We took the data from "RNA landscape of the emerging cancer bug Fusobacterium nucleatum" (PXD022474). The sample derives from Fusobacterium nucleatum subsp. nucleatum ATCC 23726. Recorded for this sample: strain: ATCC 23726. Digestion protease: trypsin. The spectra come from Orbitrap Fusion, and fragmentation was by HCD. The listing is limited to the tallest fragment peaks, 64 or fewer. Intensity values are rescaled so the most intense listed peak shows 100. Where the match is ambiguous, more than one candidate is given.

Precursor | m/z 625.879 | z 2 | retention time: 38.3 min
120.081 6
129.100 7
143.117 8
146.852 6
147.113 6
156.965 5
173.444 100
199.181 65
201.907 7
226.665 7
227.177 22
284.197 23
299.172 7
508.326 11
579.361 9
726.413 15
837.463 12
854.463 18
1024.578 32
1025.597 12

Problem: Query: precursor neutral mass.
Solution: A neutral mass of 1249.743 Da follows from (m/z − 1.00728) × 2.

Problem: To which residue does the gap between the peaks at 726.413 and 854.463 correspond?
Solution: Delta = 128.050; match: glutamine (Q) (residue mass 128.059).

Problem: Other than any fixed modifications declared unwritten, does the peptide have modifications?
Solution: Negative.

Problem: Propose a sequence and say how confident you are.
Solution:
#1 LLGIQFATLFK - 99%

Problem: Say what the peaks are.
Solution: a2 at 199.181, y9 at 1024.578, b3 at 284.197, b2 at 227.177, y7 at 854.463, y6 at 726.413, y7-NH3 at 837.463, y5 at 579.361, internal-GIQ at 299.172, y1-H2O at 129.100, imm F at 120.081, y1 at 147.113

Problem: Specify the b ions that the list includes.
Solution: b2 and b3.

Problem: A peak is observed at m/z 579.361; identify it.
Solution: The ion observed at m/z 579.361 is y5. It represents the last 5 residues (ATLFK), charge 1+.

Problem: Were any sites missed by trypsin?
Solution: Missed cleavages: none.